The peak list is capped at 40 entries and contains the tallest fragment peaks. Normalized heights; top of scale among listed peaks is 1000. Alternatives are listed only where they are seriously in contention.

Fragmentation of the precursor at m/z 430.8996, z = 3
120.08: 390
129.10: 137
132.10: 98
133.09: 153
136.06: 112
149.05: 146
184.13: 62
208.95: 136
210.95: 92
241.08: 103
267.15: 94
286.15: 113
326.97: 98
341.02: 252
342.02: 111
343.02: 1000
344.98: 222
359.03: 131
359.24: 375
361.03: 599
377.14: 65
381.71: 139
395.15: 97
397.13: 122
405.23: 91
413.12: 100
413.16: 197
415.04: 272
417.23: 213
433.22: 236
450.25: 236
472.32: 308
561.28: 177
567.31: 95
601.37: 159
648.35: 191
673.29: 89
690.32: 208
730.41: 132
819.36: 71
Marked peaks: 132.10 is y1 +L, 359.24 is y3 +AR, 472.32 is y4 +I, 601.37 is y5 +E, 730.41 is y6 +E, 286.15 is b2 +RE, 433.22 is b3 +F, 561.28 is b4 +Q, 690.32 is b5 +E, 819.36 is b6 +E, 673.29 is b5-NH3, 405.23 is a3, 120.08 is immonium F
Call: REFQEEIARL (secure)
Matched intensity: 32%
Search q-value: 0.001
Stretches of unproven order: R1-E2, A8-R9

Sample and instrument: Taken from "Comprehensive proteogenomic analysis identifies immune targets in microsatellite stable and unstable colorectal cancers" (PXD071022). Organism(s): Homo sapiens. Sample conditions: material: primary tumor tissue (colon); clinical group: colorectal adenocarcinoma; extract: HLA class I peptides (W6/32 immunoprecipitation). Protease treatment was omitted before the peptides were measured. Recorded on Orbitrap Ascend.